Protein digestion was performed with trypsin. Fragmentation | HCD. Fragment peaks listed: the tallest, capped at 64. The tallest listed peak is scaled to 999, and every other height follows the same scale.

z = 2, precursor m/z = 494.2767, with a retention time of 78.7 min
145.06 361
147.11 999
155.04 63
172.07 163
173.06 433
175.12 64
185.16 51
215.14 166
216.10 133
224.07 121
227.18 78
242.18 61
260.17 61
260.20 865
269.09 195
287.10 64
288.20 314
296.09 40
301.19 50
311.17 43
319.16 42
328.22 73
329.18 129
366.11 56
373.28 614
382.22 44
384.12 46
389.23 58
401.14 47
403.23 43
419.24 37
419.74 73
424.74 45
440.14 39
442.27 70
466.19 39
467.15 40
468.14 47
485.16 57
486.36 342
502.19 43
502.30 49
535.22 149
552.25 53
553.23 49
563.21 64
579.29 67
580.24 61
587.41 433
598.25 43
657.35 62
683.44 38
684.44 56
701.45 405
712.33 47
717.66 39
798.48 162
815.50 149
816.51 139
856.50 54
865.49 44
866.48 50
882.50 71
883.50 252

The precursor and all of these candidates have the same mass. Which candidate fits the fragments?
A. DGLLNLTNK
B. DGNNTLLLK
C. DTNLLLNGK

Pick B, DGNNTLLLK. Matched b and y ions by option: 3 for A, 11 for B and 1 for C.

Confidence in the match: firm
Ions assigned: 147.11: y1; 260.20: y2; 373.28: y3; 486.36: y4; 587.41: y5; 701.45: y6; 815.50: y7; 173.06: b2; 287.10: b3; 401.14: b4; 502.19: b5; 242.18: y2-18; 683.44: y6-18; 155.04: b2-18; 269.09: b3-18; 384.12: b4-17; 485.16: b5-17; 598.25: b6-17; 145.06: a2; 172.07: int(GN); 215.14: int(TL); 216.10: int(NT); 227.18: int(LL); 311.17: int(NTL-18); 328.22: int(TLL); 329.18: int(NTL); 442.27: int(NTLL)